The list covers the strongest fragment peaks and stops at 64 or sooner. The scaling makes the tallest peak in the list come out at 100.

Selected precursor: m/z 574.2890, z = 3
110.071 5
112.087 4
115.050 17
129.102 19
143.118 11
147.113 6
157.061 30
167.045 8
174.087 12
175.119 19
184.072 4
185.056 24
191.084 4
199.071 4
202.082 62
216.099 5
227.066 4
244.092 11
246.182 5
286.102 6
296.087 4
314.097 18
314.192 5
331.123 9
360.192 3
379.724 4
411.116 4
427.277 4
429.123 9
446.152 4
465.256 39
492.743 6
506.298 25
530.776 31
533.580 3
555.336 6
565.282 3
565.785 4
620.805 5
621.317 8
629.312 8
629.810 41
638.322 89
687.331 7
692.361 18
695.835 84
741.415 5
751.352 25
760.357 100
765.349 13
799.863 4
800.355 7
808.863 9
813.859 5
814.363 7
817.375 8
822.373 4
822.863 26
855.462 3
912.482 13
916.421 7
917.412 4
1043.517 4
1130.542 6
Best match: GLKPM[Oxidation]DSNGLADPYVK [fairly confident, 90%]
Modifications: oxidation on M5
Precursor mass error: -2.9 ppm
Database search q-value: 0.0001
Observed mass: 1719.845 Da
Peak annotations: y1-H2O = 129.10, a2 = 143.12, y1 = 147.11, y2 = 246.18, y4 = 506.30, y5 = 621.32, y6 = 692.36, b9 = 916.42

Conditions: Organisms in this study: Homo sapiens and Mus musculus. The sample: strain: C57BL/6; material: cerebellum; genotype: Sacs knockout; extract: whole tissue lysate (8 M urea); method: Orbitrap Exploris 480. Proteins were digested with trypsin. The experiment used HCD for fragmentation.